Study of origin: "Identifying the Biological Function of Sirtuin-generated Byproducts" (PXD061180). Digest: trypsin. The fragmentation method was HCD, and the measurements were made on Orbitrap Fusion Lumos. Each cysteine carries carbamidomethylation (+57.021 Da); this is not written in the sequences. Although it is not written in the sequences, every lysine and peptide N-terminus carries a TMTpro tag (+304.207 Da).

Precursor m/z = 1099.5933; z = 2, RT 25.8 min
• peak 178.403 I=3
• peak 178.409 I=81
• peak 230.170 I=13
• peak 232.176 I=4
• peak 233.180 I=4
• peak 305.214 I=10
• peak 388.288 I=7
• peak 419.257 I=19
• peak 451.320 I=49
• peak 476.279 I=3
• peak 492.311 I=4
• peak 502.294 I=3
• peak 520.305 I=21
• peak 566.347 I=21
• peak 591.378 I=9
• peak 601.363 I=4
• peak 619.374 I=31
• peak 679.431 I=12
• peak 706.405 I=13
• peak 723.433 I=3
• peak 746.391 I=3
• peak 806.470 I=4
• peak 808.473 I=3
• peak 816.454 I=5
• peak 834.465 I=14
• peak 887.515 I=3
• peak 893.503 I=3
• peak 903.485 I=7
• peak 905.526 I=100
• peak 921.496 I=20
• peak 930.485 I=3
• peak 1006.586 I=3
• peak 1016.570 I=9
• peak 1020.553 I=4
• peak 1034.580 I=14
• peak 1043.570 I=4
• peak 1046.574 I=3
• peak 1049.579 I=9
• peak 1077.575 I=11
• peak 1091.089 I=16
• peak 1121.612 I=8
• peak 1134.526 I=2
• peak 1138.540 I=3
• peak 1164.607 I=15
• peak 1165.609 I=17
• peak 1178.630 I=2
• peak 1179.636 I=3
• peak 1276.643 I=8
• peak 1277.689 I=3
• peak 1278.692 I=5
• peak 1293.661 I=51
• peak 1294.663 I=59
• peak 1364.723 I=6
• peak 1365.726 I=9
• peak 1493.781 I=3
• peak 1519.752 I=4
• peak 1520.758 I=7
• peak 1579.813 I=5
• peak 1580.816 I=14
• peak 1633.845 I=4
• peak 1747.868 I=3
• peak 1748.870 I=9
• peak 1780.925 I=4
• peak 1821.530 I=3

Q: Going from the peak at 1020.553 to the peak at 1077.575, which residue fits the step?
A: Peak-to-peak difference 57.022; matches glycine (G), residue mass 57.021.

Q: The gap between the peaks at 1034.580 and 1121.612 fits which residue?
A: The gap equals 87.032 and corresponds to serine (S), which has a residue mass of 87.032.

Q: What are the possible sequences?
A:
#1 NTVSQSISGDPEIDK [firm]

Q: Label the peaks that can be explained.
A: 305.214 -> whole tag, 419.257 -> b1, 451.320 -> y1, 492.311 -> a2, 502.294 -> b2-H2O, 520.305 -> b2, 566.347 -> y2, 591.378 -> a3, 601.363 -> b3-H2O, 619.374 -> b3, 679.431 -> y3, 706.405 -> b4, 806.470 -> a5, 808.473 -> y4, 816.454 -> b5-H2O, 834.465 -> b5, 887.515 -> y5-H2O, 893.503 -> a6, 903.485 -> b6-H2O, 905.526 -> y5, 921.496 -> b6, 1006.586 -> a7, 1016.570 -> b7-H2O, 1020.553 -> y6, 1034.580 -> b7, 1077.575 -> y7, 1091.089 -> prec-NH3++, 1121.612 -> b8, 1164.607 -> y8, 1165.609 -> y8 isotope, 1178.630 -> b9, 1179.636 -> b9 isotope, 1276.643 -> b10-NH3, 1277.689 -> y9, 1293.661 -> b10, 1294.663 -> b10 isotope, 1364.723 -> y10, 1365.726 -> y10 isotope, 1519.752 -> b12, 1520.758 -> b12 isotope, 1579.813 -> y12, 1747.868 -> b14

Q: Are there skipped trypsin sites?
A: None present.